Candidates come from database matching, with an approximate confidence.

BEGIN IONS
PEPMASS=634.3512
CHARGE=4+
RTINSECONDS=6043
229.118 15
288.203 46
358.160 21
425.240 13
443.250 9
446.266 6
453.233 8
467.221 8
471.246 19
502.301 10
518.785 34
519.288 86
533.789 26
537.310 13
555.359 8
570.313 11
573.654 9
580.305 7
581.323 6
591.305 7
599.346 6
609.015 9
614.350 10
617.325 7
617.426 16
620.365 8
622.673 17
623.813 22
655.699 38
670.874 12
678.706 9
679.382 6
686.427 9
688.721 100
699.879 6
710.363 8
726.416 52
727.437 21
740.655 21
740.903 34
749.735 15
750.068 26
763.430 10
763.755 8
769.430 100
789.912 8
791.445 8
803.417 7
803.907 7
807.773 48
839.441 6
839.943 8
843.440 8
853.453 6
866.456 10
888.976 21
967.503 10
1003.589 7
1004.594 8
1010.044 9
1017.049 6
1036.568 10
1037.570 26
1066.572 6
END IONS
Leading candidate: IDEIVVFHPLDEKQ(+0.98)LAAIVDIR, probability 80%
Measured neutral mass: 2533.376 Da
Fragment assignments: 229.12: b2; 288.20: y2; 358.16: b3; 443.25: a4; 453.23: b4-18; 471.25: b4; 502.30: y4; 570.31: b5; 573.65: y15^3+; 622.67: y16^3+; 655.70: y17^3+; 688.72: y18^3+; 726.42: y19^3+; 749.74: b20^3+; 750.07: b20^3+ 13C; 769.43: y20^3+; 791.45: y14^2+; 807.77: y21^3+; 1017.05: b18^2+

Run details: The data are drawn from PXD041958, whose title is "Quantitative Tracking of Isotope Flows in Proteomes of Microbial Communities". Sample details: organism: acid mine drainage microbial community; material: biofilm; time: time point 0; setting: laboratory bioreactor, 40 °C, aerobic. The peptides result from digestion with trypsin. Setup: LTQ Orbitrap Velos, CID.